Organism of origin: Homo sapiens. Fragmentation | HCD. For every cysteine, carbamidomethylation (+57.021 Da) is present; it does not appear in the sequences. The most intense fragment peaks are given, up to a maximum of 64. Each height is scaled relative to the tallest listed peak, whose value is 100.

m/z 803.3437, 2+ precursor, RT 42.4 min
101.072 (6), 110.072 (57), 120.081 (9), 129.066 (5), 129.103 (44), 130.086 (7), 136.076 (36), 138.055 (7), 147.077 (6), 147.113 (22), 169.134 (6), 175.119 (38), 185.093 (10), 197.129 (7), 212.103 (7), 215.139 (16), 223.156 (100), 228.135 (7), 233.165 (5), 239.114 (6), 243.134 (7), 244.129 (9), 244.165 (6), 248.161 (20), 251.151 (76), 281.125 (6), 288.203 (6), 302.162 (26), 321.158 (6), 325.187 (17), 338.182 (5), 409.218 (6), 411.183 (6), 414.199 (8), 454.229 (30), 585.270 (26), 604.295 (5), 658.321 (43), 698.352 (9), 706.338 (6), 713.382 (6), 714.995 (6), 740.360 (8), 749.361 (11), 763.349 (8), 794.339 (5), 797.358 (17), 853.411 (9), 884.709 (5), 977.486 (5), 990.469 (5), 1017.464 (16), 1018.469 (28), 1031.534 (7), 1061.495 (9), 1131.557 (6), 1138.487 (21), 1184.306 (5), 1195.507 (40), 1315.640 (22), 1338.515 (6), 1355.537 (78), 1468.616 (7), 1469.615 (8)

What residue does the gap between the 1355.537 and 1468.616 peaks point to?
The peaks are 113.079 apart, matching leucine or isoleucine (L/I) with residue mass 113.084.

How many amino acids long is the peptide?
Residue count: 13.

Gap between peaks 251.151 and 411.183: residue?
Measured gap 160.032 versus residue mass 160.031: a match to cysteine (C) with carbamidomethylation.

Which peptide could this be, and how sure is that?
* HICGPEDVCEAYR, high

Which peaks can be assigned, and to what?
110.072 Imm-H
136.076 Imm-Y
175.119 y1+
223.156 a2+
251.151 b2+
321.158 y2-NH3+
338.182 y2+
409.218 y3+
411.183 b3+
794.339 precursor-H2O++
797.358 y6+
1138.487 y9+
1195.507 y10+
1338.515 y11-NH3+
1355.537 y11+
1468.616 y12+
1469.615 y12+ isotope

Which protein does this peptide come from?
Protein-arginine deiminase type-3 (PADI3, Q9ULW8), residues 215 to 227.

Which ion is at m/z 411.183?
That's b3+ at m/z 411.183, in other words the first 3 residues (HIC), charge 1+.

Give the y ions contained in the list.
y1, y2, y3, y6, y9, y10, y11 and y12.